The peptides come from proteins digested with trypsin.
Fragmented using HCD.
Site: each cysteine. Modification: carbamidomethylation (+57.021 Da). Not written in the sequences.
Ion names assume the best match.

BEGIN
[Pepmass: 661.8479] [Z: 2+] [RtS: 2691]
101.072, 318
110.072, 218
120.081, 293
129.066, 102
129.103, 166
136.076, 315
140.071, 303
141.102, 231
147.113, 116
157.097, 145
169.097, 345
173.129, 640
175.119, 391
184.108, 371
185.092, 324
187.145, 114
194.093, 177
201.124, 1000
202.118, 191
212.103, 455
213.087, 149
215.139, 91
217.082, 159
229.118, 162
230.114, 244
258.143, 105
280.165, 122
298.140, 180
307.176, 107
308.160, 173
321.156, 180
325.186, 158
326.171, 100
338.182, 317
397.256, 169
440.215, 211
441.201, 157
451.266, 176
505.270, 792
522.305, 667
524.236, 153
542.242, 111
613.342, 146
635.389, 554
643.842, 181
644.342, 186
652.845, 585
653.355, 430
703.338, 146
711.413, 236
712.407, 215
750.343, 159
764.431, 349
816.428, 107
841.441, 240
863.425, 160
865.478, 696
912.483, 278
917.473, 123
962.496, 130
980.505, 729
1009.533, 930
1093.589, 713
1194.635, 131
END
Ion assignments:
- y_1, 175.12
- y_2, 338.18
- y_3, 451.27
- y_4, 522.31
- y_5, 635.39
- y_6, 764.43
- y_7, 865.48
- y_8, 980.51
- y_9, 1093.59
- y_10, 1194.64
- b_2, 230.11
- y_2-NH3, 321.16
- y_8-H2O, 962.50
- b_2-H2O, 212.10
- b_2-NH3, 213.09
- b_3-H2O, 325.19
- b_3-NH3, 326.17
- b_4-H2O, 440.22
- b_4-NH3, 441.20
- b_5-NH3, 542.24
- a_1, 101.07
- a_2, 202.12
- precursor-H2O++, 652.85
- TL-CO internal, 187.15
- TL internal, 215.14
- DT internal, 217.08
- LD internal, 229.12
- imm(Y), 136.08
First choice: QTLDTEIAIYR
Est. probability: 90%
Modifications: none | Molecular formula: C58H95N15O20 | Calculated monoisotopic mass: 1321.6878 Da | Backbone bonds with an ion: 10 of 10 | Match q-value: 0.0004 | Order not shown by the fragments: none
Probably mixed in: SLIPAEVSEHLK (2+, m/z 661.87): y_1 147.11, b_2 201.12, y_3 397.26, y_7 841.44, y_8 912.48, y_9 1009.53